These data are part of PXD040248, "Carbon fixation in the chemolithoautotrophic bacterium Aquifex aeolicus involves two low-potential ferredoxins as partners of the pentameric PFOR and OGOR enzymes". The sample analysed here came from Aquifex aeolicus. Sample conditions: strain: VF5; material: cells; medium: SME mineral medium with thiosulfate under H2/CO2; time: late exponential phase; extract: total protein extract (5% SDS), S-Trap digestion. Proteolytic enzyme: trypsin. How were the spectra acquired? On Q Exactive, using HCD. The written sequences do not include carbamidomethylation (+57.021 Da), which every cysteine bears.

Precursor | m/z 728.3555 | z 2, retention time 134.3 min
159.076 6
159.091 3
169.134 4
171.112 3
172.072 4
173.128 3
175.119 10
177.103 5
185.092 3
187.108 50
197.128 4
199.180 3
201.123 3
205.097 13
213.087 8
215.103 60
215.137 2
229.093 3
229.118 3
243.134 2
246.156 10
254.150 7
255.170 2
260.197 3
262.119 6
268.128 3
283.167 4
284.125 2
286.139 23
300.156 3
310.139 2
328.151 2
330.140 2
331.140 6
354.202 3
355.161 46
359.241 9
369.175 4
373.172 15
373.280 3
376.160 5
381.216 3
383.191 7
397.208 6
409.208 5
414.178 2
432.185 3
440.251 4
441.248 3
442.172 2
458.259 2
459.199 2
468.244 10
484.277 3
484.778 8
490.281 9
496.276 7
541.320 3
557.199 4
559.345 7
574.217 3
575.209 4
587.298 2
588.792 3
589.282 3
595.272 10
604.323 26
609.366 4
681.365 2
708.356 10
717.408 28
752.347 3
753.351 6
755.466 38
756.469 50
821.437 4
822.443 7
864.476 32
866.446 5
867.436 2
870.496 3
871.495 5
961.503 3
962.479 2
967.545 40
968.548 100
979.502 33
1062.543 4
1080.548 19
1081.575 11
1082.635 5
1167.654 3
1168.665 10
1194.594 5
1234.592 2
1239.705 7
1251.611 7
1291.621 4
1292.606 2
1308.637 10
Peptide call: FGGNTDFLNMLAR
Chance of being right: 99%
Competing matches: -
Modifications: none | Monoisotopic mass: 1454.6976 Da | Precursor error: -0.8 ppm | Cleavages seen: 12 of 12 | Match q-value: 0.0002 | Species: Aquifex aeolicus | Residues whose order the peaks leave open: none
Ion assignments: {"y1": 175.12, "a2": 177.10, "b2": 205.10, "int(GGN)": 229.09, "y2": 246.16, "b3": 262.12, "int(GGNT)": 330.14, "y3": 359.24, "b4": 376.16, "b5-H2O": 459.20, "y4": 490.28, "b6-NH3": 575.21, "y5-NH3": 587.30, "y10-H2O++": 588.79, "y10-NH3++": 589.28, "y5": 604.32, "y6": 717.41, "y7": 864.48, "y8-NH3": 962.48, "y8": 979.50, "y9-H2O": 1062.54, "y9": 1080.55, "y10": 1194.59, "y11-NH3": 1234.59, "y11": 1251.61, "y12-NH3": 1291.62, "y12": 1308.64}